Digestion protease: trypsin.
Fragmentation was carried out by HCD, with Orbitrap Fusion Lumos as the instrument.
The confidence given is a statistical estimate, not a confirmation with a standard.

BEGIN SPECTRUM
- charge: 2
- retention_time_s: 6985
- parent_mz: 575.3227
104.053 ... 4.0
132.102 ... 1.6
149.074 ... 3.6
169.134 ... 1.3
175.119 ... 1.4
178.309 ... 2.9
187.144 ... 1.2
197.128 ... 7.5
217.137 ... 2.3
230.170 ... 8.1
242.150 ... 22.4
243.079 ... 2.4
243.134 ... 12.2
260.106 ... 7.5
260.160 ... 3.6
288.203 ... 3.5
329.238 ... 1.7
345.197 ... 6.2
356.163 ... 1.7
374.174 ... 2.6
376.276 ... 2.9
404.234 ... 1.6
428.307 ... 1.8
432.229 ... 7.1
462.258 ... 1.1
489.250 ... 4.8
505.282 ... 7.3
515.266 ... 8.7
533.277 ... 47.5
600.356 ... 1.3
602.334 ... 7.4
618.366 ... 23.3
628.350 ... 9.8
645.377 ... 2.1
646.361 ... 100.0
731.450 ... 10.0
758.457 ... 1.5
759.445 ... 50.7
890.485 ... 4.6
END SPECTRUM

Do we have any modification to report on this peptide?
Yes, it bears a TMT 6/10/11-plex tag on the N-terminus.

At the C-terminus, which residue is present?
It is leucine or isoleucine (L/I).

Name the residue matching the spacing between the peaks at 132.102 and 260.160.
The difference is 128.058, which corresponds to glutamine (Q), residue mass 128.059.

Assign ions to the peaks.
132.102 → y1 +L
260.160 → y2 +Q
345.197 → b1 +(tmt)-D
432.229 → b2 +S
533.277 → b3 +T
646.361 → b4 +L
759.445 → b5 +I
890.485 → b6 +M
242.150 → y2-H2O
243.134 → y2-NH3
374.174 → y3-NH3
515.266 → b3-H2O
628.350 → b4-H2O
404.234 → a2
505.282 → a3
618.366 → a4
731.450 → a5
260.106 → int(MQ)
104.053 → immonium M
230.170 → intact tag

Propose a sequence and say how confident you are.
(tmt)-DSTLIMQL
Confidence: 99%
Also possible: none found

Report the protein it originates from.
14-3-3 protein eta (Ywhah, P68510), residues 218 to 225; it is shared, with other genes numbering 6.

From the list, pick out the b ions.
b1, b2, b3, b4, b5 and b6.

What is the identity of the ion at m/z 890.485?
m/z 890.485 is labelled b6, which refers to the first 6 residues (DSTLIM), charge 1+.